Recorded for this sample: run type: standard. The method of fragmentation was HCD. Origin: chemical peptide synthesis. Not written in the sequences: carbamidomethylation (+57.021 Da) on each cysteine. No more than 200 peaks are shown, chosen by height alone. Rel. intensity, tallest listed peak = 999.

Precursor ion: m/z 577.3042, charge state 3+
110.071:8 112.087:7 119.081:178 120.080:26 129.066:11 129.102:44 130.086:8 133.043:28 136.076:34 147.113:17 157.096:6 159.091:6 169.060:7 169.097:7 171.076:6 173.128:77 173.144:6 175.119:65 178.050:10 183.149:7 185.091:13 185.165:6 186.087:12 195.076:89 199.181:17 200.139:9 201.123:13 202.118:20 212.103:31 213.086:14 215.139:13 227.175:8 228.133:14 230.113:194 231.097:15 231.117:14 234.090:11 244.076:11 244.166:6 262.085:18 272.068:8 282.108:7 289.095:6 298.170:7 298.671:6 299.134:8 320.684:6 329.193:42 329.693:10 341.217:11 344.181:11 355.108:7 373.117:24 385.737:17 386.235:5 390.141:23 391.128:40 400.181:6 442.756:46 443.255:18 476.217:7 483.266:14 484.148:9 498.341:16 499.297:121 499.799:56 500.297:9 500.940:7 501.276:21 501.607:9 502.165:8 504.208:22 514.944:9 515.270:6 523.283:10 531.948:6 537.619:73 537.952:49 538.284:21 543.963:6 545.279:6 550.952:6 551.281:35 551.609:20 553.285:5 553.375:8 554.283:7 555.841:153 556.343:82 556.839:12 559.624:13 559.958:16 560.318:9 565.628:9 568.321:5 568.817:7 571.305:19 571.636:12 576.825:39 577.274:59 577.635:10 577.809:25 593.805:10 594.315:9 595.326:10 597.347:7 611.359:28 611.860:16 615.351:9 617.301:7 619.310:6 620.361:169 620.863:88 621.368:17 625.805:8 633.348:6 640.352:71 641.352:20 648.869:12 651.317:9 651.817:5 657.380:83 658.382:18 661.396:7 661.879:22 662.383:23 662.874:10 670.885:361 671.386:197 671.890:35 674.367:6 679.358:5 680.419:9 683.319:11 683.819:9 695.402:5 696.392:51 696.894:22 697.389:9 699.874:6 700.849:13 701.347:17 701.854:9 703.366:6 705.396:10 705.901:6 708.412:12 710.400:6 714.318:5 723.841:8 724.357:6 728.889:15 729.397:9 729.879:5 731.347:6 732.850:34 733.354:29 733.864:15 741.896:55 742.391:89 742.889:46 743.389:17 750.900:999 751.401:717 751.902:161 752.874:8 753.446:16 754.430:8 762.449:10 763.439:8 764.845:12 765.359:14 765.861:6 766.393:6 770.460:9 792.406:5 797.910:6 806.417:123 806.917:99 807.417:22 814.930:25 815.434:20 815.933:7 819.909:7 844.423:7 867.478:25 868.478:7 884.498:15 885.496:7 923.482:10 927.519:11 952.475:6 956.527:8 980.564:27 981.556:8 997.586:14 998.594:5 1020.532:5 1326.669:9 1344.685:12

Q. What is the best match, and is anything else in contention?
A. TQCTEILNLPSAARR
Confidence: 99%

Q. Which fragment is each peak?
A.
ion	m/z
immonium R-NH3	112.087
immonium C(cam)	133.043
internal PS-CO	157.096
y1	175.119
internal PS	185.091
internal IL-CO	199.181
internal LN-CO	200.139
a2	202.118
b2-H2O	212.103
b2-NH3	213.086
internal IL	227.175
internal LN	228.133
b2	230.113
internal TE	231.097
b2 isotope	231.117
internal CT-CO	234.090
internal CT-H2O	244.076
internal CT	262.085
internal QC	289.095
y6-NH3^2+	320.684
y6^2+	329.193
y6^2+ isotope	329.693
internal ILN	341.217
internal TEI	344.181
b3-NH3	373.117
y7^2+	385.737
y7^2+ isotope	386.235
b3	390.141
internal CTE	391.128
y8^2+	442.756
y8^2+ isotope	443.255
internal PSAAR	483.266
y9^2+	499.297
y9^2+ isotope	499.799
y9^2+ 2nd isotope	500.297
internal CTEI	504.208
y10^2+	555.841
y10^2+ isotope	556.343
y10^2+ 2nd isotope	556.839
precursor-H2O^3+	571.305
precursor-H2O^3+ isotope	571.636
y11-H2O^2+	611.359
y11-H2O^2+ isotope	611.860
y11^2+	620.361
y11^2+ isotope	620.863
y11^2+ 2nd isotope	621.368
y6-NH3	640.352
y6-NH3 isotope	641.352
y6	657.380
y6 isotope	658.382
y12-H2O^2+	661.879
y12-H2O^2+ isotope	662.383
y12^2+	670.885
y12^2+ isotope	671.386
y12^2+ 2nd isotope	671.890
y13-H2O^2+	741.896
y13-NH3^2+	742.391
y13-NH3^2+ isotope	742.889
y13-NH3^2+ 2nd isotope	743.389
y13^2+	750.900
y13^2+ isotope	751.401
y13^2+ 2nd isotope	751.902
y7	770.460
y14-NH3^2+	806.417
y14-NH3^2+ isotope	806.917
y14-NH3^2+ 2nd isotope	807.417
y14^2+	814.930
y14^2+ isotope	815.434
y14^2+ 2nd isotope	815.933
y8-NH3	867.478
y8-NH3 isotope	868.478
y8	884.498
y8 isotope	885.496
y9-NH3	980.564
y9	997.586
y9 isotope	998.594